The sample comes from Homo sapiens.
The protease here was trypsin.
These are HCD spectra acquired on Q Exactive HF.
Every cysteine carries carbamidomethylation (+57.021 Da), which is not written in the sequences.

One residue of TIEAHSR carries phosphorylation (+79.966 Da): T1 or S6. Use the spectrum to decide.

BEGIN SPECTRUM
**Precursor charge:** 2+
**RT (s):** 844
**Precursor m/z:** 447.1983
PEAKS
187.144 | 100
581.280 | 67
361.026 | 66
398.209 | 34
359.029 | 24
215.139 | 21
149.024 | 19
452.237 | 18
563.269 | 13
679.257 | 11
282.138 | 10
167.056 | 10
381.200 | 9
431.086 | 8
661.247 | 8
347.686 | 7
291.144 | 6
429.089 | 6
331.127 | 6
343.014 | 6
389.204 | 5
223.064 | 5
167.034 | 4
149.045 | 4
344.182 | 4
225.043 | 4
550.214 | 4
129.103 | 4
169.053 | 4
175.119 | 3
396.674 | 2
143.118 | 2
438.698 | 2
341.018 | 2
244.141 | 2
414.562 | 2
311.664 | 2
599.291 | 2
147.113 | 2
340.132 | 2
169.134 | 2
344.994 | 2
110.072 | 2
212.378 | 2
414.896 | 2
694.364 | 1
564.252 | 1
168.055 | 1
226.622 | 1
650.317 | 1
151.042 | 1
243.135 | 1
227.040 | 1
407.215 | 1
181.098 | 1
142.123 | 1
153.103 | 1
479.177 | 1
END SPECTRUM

Modification site S6, peptide TIEAHS(ph)R. Putting the modification on S6 matches b2 at 215.139, b3 at 344.182 and y5 at 679.257; putting it on T1 does not.

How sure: almost certain, 99%
Peak annotations:
ion	m/z
y1	175.119
y3	479.177
y4	550.214
y5	679.257
y5²⁺	340.132
y6²⁺	396.674
b2	215.139
b3	344.182
y2-H3PO4	244.141
y3-H3PO4	381.200
y4-H3PO4	452.237
y4-H3PO4²⁺	226.622
y5-H3PO4	581.280
y5-H2O	661.247
y5-H3PO4²⁺	291.144
y5-H2O²⁺	331.127
y6-H3PO4	694.364
y6-H3PO4²⁺	347.686
a2	187.144
precursor-H3PO4²⁺	398.209
internal-IE	243.135
immonium H	110.072